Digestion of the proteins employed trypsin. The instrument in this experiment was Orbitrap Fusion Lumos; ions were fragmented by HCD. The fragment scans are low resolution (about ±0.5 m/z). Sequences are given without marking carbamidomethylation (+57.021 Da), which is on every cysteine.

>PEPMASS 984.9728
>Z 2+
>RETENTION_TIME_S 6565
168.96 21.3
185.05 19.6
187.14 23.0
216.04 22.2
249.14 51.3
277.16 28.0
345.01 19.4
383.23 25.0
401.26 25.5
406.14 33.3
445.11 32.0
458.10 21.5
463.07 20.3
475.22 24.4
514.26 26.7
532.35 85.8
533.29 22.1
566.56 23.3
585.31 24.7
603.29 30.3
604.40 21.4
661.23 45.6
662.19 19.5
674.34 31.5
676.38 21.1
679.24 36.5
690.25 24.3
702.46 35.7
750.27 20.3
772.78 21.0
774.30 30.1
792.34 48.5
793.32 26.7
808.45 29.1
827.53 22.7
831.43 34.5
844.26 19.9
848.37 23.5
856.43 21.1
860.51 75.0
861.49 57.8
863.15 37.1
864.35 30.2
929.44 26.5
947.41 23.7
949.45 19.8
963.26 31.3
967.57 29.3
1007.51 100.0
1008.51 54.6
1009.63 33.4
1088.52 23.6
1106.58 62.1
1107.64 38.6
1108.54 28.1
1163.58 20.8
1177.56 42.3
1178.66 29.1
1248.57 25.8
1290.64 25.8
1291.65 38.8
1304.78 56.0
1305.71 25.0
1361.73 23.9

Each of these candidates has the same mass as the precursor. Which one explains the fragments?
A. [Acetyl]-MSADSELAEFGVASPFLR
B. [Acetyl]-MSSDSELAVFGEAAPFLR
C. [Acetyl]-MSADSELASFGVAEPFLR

B.

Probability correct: 99%
Fragment ions:
m/z 532.35: y4
m/z 603.29: y5
m/z 674.34: y6
m/z 860.51: y8
m/z 1007.51: y9
m/z 1106.58: y10
m/z 1177.56: y11
m/z 1290.64: y12
m/z 463.07: b4
m/z 679.24: b6
m/z 792.34: b7
m/z 514.26: y4-H2O
m/z 585.31: y5-H2O
m/z 445.11: b4-H2O
m/z 661.23: b6-H2O
m/z 774.30: b7-H2O
m/z 533.29: y4 13C
m/z 662.19: b6-H2O 13C
m/z 793.32: b7 13C
m/z 1008.51: y9 13C
m/z 1107.64: y10 13C
m/z 1178.66: y11 13C